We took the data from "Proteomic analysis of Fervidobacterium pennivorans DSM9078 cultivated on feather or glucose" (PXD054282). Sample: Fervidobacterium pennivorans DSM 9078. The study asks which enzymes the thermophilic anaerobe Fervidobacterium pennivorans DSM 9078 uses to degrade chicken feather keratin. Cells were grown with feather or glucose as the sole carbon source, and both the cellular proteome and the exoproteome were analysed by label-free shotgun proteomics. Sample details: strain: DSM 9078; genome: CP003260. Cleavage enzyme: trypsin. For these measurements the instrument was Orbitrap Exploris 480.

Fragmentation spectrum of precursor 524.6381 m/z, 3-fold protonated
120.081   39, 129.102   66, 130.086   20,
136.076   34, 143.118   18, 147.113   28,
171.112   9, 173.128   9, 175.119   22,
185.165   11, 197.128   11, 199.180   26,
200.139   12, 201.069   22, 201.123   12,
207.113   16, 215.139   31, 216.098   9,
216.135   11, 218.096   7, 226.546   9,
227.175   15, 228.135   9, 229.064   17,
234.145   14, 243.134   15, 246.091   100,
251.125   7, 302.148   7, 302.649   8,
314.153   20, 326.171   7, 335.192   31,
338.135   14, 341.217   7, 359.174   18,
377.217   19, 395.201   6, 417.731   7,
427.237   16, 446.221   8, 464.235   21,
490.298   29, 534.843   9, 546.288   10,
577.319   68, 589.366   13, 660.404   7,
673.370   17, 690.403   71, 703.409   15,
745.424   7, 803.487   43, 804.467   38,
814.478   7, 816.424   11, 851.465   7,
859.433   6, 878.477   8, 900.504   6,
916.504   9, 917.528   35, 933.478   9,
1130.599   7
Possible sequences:
1. LLSKDVLEKELER (90%)
PTMs: none
Formula: C69H122N18O23
Theoretical neutral mass: 1570.8930 Da
Matched intensity: 9%
Protein: Diguanylate cyclase (GGDEF) domain-containing protein (Ferpe_0872, H9UBU3)
Protein positions: 107-119
Precursor neutral mass: 1570.892 Da
Residues the ladder does not order: S3-K4, D5-V6, L7-K9, E10-E12
Assignments:
- y1, 175.119
- y4, 546.288
- y7, 916.504
- y9, 1130.599
- y11²⁺, 673.370
- b2, 227.175
- a2, 199.180
Probably co-isolated: MNIILETSK, 2+, precursor 524.79. Ions: y1 147.113, y2 234.145, b2 246.091, y3 335.192, b3 359.174, y4 464.235, y5 577.319, y6 690.403, y7 803.487, y8 917.528